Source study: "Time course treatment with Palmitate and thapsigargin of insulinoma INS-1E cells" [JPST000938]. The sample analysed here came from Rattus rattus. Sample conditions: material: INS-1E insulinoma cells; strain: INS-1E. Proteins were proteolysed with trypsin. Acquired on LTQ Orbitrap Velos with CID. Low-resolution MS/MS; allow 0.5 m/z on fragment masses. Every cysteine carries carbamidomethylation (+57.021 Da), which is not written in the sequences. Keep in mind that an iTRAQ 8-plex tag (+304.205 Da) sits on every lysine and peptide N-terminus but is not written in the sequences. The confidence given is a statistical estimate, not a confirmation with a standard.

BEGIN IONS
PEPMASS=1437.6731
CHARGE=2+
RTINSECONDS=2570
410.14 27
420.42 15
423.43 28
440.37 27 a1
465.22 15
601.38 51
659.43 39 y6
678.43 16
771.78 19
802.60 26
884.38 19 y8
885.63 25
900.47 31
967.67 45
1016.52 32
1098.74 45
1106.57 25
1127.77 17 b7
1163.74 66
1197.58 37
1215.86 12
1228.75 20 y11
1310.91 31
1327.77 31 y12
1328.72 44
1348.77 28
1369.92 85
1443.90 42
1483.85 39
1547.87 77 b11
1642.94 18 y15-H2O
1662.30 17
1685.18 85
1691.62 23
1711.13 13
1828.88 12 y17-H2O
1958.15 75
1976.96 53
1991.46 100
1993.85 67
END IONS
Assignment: YCVGDEVSM(ox)ADVCLAPQVANAER, low
Neutral mass: 2873.332 Da